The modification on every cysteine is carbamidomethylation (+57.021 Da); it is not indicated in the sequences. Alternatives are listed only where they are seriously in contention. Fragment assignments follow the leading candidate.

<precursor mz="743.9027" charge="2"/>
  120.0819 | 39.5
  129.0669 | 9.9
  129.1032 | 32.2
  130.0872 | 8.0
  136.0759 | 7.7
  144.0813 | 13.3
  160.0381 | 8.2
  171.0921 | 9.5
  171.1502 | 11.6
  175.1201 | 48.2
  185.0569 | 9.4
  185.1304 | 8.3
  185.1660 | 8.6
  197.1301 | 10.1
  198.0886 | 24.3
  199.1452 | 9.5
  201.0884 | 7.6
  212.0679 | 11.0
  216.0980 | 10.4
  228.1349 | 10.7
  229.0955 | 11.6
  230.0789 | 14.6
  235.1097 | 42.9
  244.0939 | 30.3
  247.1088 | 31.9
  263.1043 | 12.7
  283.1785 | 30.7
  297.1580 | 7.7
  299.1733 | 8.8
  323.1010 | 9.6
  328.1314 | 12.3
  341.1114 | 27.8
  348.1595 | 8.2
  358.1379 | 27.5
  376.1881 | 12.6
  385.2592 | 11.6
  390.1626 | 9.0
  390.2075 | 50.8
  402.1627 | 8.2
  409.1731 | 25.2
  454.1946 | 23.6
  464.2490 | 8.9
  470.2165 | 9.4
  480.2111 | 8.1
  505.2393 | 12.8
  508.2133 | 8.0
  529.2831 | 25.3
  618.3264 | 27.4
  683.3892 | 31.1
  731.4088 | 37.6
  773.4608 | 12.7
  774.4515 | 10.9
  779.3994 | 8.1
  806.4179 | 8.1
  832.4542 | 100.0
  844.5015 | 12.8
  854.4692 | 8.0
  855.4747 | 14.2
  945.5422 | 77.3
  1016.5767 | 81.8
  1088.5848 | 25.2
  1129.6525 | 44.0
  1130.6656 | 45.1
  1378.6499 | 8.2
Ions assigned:
* 175.12 = y(1)
* 390.21 = y(3)
* 505.24 = y(4)
* 618.33 = y(5)
* 731.41 = y(6)
* 832.45 = y(7)
* 945.54 = y(8)
* 1016.58 = y(9)
* 1129.65 = y(10)
* 230.08 = b(2)
* 358.14 = b(3)
* 212.07 = b(2)-18
* 341.11 = b(3)-17
* 454.19 = b(4)-17
* 185.13 = internal-LA
* 198.09 = internal-TN-18
* 216.10 = internal-TN
* 244.09 = internal-N[Deamidated]Q
* 1130.67 = y(10) iso1
Peptide candidates:
1. NN[Deamidated]QLALTLIDTNR (fair, 75%)
2. N[Deamidated]NQLALTLIDTNR (speculative, 15%)
3. NNQ[Deamidated]LALTLIDTNR (speculative, 5%)
Same sequence; the site is what is uncertain.
Organism: Homo sapiens

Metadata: Origin (species): Homo sapiens. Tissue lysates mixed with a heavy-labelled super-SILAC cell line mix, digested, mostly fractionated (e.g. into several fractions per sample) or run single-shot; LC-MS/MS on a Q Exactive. Sample conditions: material: cell line. Digestion of the proteins employed trypsin. Note that fragmentation was by HCD.